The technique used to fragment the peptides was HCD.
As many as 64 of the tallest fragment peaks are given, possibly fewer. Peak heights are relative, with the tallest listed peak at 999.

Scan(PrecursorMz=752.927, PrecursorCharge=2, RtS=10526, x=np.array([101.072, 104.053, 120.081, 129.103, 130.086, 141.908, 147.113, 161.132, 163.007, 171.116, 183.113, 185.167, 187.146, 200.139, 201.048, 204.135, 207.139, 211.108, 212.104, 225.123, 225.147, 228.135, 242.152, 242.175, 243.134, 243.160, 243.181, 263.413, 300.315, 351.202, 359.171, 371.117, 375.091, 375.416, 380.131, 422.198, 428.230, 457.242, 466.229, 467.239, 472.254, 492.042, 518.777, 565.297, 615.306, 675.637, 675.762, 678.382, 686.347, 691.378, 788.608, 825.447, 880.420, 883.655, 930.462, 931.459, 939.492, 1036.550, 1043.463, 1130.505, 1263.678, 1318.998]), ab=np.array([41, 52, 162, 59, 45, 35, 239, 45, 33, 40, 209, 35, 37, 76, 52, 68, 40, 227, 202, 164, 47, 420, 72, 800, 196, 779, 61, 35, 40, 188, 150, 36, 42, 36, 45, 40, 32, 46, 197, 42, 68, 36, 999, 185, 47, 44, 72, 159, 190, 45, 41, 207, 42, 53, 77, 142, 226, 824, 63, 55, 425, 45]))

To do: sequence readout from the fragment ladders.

The precursor ion (m/z 752.927, charge 2+) has a neutral mass of 1503.839 Da.

y ions: C-terminus first, starting mass water plus a proton (19.018):
y1 147.113: +128.095 = K
y2 204.135: +57.022 = G
y3 351.202: +147.067 = F
y4 466.229: +115.027 = D
y5 565.297: +99.068 = V
y6 678.382: +113.085 = L/I
y7 825.447: +147.065 = F
y8 939.492: +114.045 = N
y9 1036.550: +97.058 = P
y11 1263.678: +227.128 = a gap that could be A + R, or L/I + N, or Q + V
MH+ exceeds the last y ion by 241.17, corresponding to a gap that could be K + L/I

Putting the steps together: (241.17 Da)(227.128 Da)PNFLVDFGK. This is not a full sequence. Each L may be isoleucine.

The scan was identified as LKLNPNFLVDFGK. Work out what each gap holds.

Gap 241.17 -> LK (241.179)
Gap 227.128 -> LN (227.127)
Total: 1503.845 Da calculated, 1503.839 Da from the precursor.

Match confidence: fairly confident, 90%
Peaks accounted for:
147.11	y(1) +K
204.14	y(2) +G
351.20	y(3) +F
466.23	y(4) +D
565.30	y(5) +V
678.38	y(6) +L
825.45	y(7) +F
939.49	y(8) +N
1036.55	y(9) +P
518.78	y(9)²⁺
1263.68	y(11) +LN
129.10	y(1)-H2O
130.09	y(1)-NH3
200.14	LN-CO internal
212.10	NP internal
228.14	LN internal
359.17	PNF internal
472.25	PNFL internal
686.35	PNFLVD internal
120.08	F immonium